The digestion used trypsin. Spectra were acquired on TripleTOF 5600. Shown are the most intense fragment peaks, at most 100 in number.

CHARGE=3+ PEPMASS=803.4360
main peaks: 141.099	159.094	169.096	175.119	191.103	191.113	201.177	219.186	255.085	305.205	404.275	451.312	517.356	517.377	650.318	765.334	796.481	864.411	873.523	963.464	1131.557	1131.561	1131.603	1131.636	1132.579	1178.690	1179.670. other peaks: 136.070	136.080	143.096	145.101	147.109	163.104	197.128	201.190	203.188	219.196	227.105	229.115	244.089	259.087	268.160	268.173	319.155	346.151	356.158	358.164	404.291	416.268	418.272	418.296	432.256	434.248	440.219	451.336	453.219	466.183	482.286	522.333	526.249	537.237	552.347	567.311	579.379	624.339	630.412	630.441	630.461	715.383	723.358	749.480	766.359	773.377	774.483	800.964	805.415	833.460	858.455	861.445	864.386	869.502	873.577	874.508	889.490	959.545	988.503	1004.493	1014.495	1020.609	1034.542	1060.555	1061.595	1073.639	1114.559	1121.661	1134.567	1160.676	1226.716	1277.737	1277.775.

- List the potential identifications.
  [iTRAQ8plex]-VLLQDFTGVPAVVDLAC[Carbamidomethyl]MR
Assignment confidence: secure

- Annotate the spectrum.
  {"175.119": "y1", "404.275": "b1", "466.183": "y3", "517.356": "b2", "537.237": "y4", "630.441": "b3", "650.318": "y5", "765.334": "y6", "864.411": "y7", "873.523": "b5", "963.464": "y8", "1020.609": "b6", "1114.559": "y10-NH3", "1121.661": "b7", "1131.561": "y10", "1160.676": "b8-H2O", "1178.690": "b8", "1277.737": "b9"}

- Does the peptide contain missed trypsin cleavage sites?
  None were missed.